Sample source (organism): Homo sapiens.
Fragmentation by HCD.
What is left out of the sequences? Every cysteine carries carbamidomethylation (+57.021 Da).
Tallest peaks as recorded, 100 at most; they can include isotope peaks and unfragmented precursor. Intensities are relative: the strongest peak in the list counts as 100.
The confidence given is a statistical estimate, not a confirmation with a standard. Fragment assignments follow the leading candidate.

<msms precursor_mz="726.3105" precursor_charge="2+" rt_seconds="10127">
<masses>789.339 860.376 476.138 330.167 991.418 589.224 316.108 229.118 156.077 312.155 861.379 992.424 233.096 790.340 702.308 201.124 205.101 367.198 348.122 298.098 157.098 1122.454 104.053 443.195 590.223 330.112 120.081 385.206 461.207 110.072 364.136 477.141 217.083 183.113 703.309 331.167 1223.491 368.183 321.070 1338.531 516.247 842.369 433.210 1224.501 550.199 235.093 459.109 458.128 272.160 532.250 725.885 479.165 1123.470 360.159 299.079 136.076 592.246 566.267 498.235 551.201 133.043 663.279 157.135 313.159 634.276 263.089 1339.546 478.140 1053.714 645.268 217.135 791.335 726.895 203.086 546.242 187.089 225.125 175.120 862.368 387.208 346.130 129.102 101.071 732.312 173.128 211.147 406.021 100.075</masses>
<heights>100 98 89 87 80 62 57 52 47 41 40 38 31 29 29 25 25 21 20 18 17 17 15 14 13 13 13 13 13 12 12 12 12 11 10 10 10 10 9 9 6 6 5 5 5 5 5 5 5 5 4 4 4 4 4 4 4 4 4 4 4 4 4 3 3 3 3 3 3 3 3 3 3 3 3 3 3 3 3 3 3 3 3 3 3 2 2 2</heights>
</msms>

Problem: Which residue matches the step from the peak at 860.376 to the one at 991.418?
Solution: Taking the difference yields 131.042, in agreement with methionine (M), residue mass 131.040.

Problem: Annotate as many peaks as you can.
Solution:
* 789.34 = y6
* 860.38 = y7
* 476.14 = y3
* 330.17 = b3
* 991.42 = y8
* 589.22 = y4
* 316.11 = y2
* 229.12 = b2
* 156.08 = y1
* 312.16 = b3-H2O
* 861.38 = y7 13C
* 992.42 = y8 13C
* 233.10 = int. TM
* 790.34 = y6 13C
* 702.31 = y5
* 201.12 = a2
* 205.10 = int. TM-CO
* 348.12 = int. DTM
* 298.10 = y2-H2O
* 1122.45 = y9
* 104.05 = imm. M
* 443.20 = b4-H2O
* 590.22 = y4 13C
* 330.11 = int. DTM-H2O
* 461.21 = b4
* 110.07 = imm. H
* 364.14 = int. TMM
* 477.14 = y3 13C
* 217.08 = int. DT
* 703.31 = y5 13C
* 331.17 = b3 13C
* 321.07 = int. CC
* 1338.53 = y11
* 842.37 = y7-H2O
* 433.21 = a4
* 235.09 = int. MM-CO
* 458.13 = y3-H2O
* 272.16 = int. ASL
* 479.17 = int. DTMM
* 592.25 = b5
* 133.04 = imm. C(cam)
* 663.28 = b6
* 313.16 = b3-H2O 13C
* 263.09 = int. MM
* 1339.55 = y11 13C
* 478.14 = y3 13C2
* 645.27 = b6-H2O
* 203.09 = int. MA
* 387.21 = int. LLC
* 732.31 = b7-H2O

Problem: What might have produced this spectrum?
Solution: LDTMMASLLCCH [0.99]

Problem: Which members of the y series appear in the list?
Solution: y1, y2, y3, y4, y5, y6, y7, y8, y9 and y11.

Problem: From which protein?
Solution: Alcohol dehydrogenase 1A (ADH1A, P07327), residues 273 to 284 (shared; other genes: 2).